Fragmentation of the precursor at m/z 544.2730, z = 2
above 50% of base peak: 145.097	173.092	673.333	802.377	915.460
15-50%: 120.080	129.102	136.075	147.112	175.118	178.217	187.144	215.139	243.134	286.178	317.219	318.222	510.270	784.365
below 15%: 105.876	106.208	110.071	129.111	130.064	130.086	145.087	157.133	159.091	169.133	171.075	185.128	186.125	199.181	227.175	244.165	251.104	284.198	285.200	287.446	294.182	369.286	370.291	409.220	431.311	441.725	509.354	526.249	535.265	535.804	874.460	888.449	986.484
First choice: TALEYTFSR - 99%
Modifications: none; Chemical formula: C49H74N12O16; Calculated mass: 1086.5346 Da; Mass error: -2.9 ppm; Intensity explained: 66%; Backbone bonds with an ion: 7 of 8; Protein match: Sodium/potassium-transporting ATPase subunit beta-3 (ATP1B3, P54709); Residues: 89-97; Protein's organism: Homo sapiens; Measured neutral mass: 1086.531 Da; Specificity: one end was not made by the enzyme
Assigned peaks:
175.118	y1
409.220	y3
510.270	y4
673.333	y5
802.377	y6
915.460	y7
986.484	y8
173.092	b2
286.178	b3
784.365	y6-H2O
145.097	a2
535.265	precursor-H2O^2
157.133	int. AL-CO
185.128	int. AL
215.139	int. LE-CO
243.134	int. LE
120.080	imm. F
136.075	imm. Y

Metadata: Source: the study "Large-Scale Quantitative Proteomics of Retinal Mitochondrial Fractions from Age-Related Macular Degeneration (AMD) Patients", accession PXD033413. This one is from Homo sapiens. Recorded for this sample: material: retinal pigment epithelium, organelle-enriched fraction; clinical group: early AMD (Minnesota Grading System stage 2). Protease used: trypsin. Instrument | Orbitrap Fusion Lumos.